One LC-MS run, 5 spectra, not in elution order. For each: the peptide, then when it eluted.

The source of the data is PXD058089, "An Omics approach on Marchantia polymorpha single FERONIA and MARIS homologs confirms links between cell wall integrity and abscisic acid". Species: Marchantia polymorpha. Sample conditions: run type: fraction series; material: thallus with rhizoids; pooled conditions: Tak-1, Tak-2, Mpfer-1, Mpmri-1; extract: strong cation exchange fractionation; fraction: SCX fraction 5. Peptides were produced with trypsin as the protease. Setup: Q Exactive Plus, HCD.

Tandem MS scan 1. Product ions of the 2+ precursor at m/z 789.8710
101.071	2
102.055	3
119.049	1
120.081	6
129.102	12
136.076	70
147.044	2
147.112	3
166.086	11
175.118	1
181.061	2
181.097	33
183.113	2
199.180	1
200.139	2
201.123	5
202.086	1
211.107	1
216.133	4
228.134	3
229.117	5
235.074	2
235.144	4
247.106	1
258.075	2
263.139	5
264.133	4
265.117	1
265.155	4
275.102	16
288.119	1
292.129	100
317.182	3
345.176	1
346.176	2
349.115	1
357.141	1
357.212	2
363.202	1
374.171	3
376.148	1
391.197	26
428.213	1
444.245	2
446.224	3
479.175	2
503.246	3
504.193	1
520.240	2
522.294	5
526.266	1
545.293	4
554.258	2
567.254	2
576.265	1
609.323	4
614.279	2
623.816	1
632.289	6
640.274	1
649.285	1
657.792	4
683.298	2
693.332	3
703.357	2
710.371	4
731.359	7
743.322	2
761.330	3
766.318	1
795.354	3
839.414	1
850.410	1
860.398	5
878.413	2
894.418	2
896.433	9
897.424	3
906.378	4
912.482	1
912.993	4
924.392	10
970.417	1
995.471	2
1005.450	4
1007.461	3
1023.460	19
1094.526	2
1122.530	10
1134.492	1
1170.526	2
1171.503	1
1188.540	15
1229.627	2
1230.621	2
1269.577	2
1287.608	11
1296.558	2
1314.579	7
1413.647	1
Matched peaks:
m/z 101.071: Imm-Q
m/z 102.055: Imm-E
m/z 120.081: Imm-F
m/z 136.076: Imm-Y
m/z 166.086: y1
m/z 200.139: internal QV-CO
m/z 201.123: internal EV-CO
m/z 211.107: internal EV-H2O
m/z 216.133: internal SK
m/z 228.134: internal QV
m/z 229.117: internal EV
m/z 235.144: internal VY-CO
m/z 263.139: internal VY
m/z 264.133: a2
m/z 265.155: y2
m/z 275.102: b2-NH3
m/z 288.119: internal GET
m/z 292.129: b2
m/z 317.182: internal TSK
m/z 345.176: internal SKE
m/z 357.212: internal KEV
m/z 363.202: a3
m/z 374.171: b3-NH3
m/z 391.197: b3
m/z 444.245: internal SKEV
m/z 446.224: internal ETSK
m/z 479.175: internal YEGE
m/z 520.240: internal QVYE
m/z 522.294: y4
m/z 526.266: a4
m/z 554.258: b4
m/z 609.323: y5
m/z 649.285: b11-NH3^2+
m/z 657.792: b11^2+
m/z 683.298: b5
m/z 710.371: y6
m/z 839.414: y7
m/z 896.433: y8
m/z 970.417: b8
m/z 1007.461: y9-H2O
m/z 1170.526: y10-H2O
m/z 1171.503: y10-NH3
m/z 1188.540: y10
m/z 1287.608: y11
m/z 1314.579: b11
m/z 1413.647: b12
Plausible peptides:
1. YQVYEGETSKEVF	0.99
RT (min): 67.5

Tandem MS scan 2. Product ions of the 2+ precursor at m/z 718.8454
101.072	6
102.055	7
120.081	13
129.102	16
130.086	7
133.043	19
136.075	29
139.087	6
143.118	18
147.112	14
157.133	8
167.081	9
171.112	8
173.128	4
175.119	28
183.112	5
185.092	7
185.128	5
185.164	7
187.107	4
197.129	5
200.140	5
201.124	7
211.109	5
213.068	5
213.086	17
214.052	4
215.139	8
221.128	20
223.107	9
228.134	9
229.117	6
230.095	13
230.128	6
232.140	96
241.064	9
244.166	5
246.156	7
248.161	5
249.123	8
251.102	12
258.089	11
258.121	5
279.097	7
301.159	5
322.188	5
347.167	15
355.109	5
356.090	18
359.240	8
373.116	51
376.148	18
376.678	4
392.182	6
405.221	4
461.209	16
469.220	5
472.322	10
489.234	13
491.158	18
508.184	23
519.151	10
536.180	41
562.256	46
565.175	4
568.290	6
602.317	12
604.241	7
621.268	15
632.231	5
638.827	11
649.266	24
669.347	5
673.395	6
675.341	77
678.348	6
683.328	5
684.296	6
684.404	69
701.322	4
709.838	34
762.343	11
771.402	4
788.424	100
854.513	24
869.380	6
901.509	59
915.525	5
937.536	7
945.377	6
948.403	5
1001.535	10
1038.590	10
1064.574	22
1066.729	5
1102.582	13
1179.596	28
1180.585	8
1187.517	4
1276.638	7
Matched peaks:
m/z 133.043: a1
m/z 136.075: Imm-Y
m/z 175.119: y1
m/z 185.092: internal PD-CO
m/z 197.129: internal LT-H2O
m/z 213.086: internal PD
m/z 215.139: internal LT
m/z 230.095: a2
m/z 232.140: y2
m/z 251.102: internal DY-CO
m/z 258.089: b2
m/z 279.097: internal DY
m/z 347.167: y3
m/z 355.109: b3-H2O
m/z 373.116: b3
m/z 376.148: internal PDY
m/z 392.182: internal DYL
m/z 461.209: y4
m/z 489.234: internal PDYL
m/z 508.184: a4
m/z 536.180: b4
m/z 562.256: y5
m/z 602.317: internal PDYLL
m/z 621.268: a5
m/z 638.827: y11^2+
m/z 649.266: b5
m/z 675.341: y6
m/z 709.838: p-H2O^2+
m/z 762.343: b6
m/z 771.402: y7-NH3
m/z 788.424: y7
m/z 901.509: y8
m/z 1064.574: y9
m/z 1179.596: y10
m/z 1276.638: y11
Plausible peptides:
1. C(cam)PDYLLLTNN(deam)GR	0.99
RT (min): 75.9

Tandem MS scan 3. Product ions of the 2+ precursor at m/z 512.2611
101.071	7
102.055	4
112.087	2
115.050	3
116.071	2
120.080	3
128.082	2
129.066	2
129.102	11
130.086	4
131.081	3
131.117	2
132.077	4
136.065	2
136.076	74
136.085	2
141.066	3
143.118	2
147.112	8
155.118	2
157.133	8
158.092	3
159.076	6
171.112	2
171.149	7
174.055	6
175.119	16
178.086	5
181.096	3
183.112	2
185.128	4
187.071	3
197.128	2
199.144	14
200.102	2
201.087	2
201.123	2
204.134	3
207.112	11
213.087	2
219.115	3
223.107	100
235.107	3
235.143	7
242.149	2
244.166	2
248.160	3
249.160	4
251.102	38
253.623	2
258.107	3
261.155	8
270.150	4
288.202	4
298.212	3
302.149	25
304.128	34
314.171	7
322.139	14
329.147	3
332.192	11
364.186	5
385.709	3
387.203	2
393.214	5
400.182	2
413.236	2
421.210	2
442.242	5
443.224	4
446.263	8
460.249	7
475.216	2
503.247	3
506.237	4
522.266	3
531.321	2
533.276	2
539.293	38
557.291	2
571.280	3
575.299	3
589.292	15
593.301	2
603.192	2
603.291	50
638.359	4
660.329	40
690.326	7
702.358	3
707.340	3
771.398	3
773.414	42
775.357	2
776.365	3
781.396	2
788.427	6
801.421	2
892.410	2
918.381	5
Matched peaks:
m/z 101.071: Imm-Q
m/z 102.055: Imm-E
m/z 115.050: internal GG
m/z 129.066: internal AG
m/z 129.102: y1-H2O
m/z 130.086: y1-NH3
m/z 136.076: Imm-Y
m/z 147.112: y1
m/z 157.133: internal LA-CO
m/z 185.128: internal LA
m/z 200.102: internal QA
m/z 201.087: internal AE
m/z 204.134: y2
m/z 223.107: a2
m/z 251.102: b2
m/z 258.107: internal EQ
m/z 261.155: y3
m/z 314.171: internal LAE
m/z 329.147: internal AEQ
m/z 332.192: y4
m/z 364.186: b3
m/z 400.182: internal AEQA
m/z 443.224: y5-NH3
m/z 460.249: y5
m/z 571.280: y6-H2O
m/z 589.292: y6
m/z 660.329: y7
m/z 773.414: y8
Plausible peptides:
1. SYLAEQAGGK	0.99
RT (min): 26.5

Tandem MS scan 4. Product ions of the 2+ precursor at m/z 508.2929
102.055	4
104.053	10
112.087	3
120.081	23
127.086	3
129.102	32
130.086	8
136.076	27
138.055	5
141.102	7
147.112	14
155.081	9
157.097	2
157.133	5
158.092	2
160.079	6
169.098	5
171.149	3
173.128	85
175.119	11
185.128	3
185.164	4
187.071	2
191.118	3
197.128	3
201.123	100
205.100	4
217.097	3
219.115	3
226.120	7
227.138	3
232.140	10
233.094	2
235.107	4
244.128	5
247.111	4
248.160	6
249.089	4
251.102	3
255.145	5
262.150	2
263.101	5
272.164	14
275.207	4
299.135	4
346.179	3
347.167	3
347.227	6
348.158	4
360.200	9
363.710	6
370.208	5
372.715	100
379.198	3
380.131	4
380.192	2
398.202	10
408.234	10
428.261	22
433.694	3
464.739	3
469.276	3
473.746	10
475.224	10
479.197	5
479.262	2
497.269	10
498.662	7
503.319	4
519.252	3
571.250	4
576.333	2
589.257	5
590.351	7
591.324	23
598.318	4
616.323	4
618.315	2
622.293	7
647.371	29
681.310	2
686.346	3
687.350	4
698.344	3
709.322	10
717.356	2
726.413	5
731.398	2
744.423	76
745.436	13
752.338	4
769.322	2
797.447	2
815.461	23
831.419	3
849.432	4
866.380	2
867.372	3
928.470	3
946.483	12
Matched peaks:
m/z 127.086: internal PG-CO
m/z 129.102: y1-H2O
m/z 130.086: y1-NH3
m/z 141.102: internal AP-CO
m/z 147.112: y1
m/z 155.081: internal PG
m/z 157.097: internal GV
m/z 157.133: internal LA-CO
m/z 169.098: internal AP
m/z 173.128: a2
m/z 185.128: internal LA
m/z 201.123: b2
m/z 226.120: internal APG
m/z 244.128: internal SGV
m/z 248.160: y2
m/z 299.135: internal PGSG
m/z 347.227: y3
m/z 363.710: y8-H2O^2+
m/z 372.715: y8^2+
m/z 398.202: internal PGSGV
m/z 408.234: y9^2+
m/z 497.269: internal PGSGVV
m/z 503.319: y5
m/z 590.351: y6
m/z 647.371: y7
m/z 726.413: y8-H2O
m/z 744.423: y8
m/z 797.447: y9-H2O
m/z 815.461: y9
Plausible peptides:
1. SLAPGSGVVTK	0.99
RT (min): 35.9

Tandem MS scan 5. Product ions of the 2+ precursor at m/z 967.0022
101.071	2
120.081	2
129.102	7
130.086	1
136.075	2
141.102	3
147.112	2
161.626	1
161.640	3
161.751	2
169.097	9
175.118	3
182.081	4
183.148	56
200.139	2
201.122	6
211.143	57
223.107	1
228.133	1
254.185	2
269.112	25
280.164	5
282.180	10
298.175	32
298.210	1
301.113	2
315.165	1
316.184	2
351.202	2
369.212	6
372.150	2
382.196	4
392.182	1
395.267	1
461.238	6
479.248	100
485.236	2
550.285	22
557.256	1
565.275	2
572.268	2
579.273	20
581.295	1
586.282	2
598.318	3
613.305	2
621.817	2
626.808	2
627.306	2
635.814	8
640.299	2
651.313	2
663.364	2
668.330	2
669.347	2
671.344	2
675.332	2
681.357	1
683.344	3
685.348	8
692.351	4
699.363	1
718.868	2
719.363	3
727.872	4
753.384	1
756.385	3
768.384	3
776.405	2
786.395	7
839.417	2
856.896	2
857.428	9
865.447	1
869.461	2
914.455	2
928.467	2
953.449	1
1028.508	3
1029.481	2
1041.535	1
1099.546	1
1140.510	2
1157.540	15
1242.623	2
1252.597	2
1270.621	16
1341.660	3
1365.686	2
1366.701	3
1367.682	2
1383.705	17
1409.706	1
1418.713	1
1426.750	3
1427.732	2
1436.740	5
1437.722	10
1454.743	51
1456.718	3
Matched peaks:
m/z 101.071: Imm-Q
m/z 136.075: Imm-Y
m/z 141.102: internal AP-CO
m/z 169.097: internal AP
m/z 182.081: y1
m/z 183.148: internal PI-CO
m/z 200.139: b2
m/z 201.122: internal IS
m/z 211.143: internal PI
m/z 269.112: y2
m/z 280.164: internal PIS-H2O
m/z 282.180: internal LAP
m/z 298.175: internal PIS
m/z 298.210: internal ILA
m/z 301.113: internal GNE
m/z 315.165: b3
m/z 369.212: internal APIS
m/z 372.150: internal AGNE
m/z 382.196: y3
m/z 395.267: internal ILAP
m/z 461.238: y4-H2O
m/z 479.248: y4
m/z 550.285: y5
m/z 572.268: b5
m/z 579.273: b11^2+
m/z 626.808: b12-H2O^2+
m/z 627.306: b12-NH3^2+
m/z 635.814: b12^2+
m/z 663.364: y6
m/z 683.344: b13-H2O^2+
m/z 685.348: b6
m/z 692.351: b13^2+
m/z 718.868: b14-H2O^2+
m/z 719.363: b14-NH3^2+
m/z 727.872: b14^2+
m/z 768.384: b7-H2O
m/z 776.405: b15^2+
m/z 786.395: b7
m/z 839.417: b8-H2O
m/z 857.428: b8
m/z 914.455: b9
m/z 1140.510: b11-NH3
m/z 1157.540: b11
m/z 1242.623: a12
m/z 1270.621: b12
m/z 1365.686: b13-H2O
m/z 1366.701: b13-H2O isotope
m/z 1383.705: b13
m/z 1426.750: a14
m/z 1436.740: b14-H2O
m/z 1437.722: b14-NH3
m/z 1454.743: b14
Plausible peptides:
1. KADEQLTAGNEILAPISY	0.99
RT (min): 83.3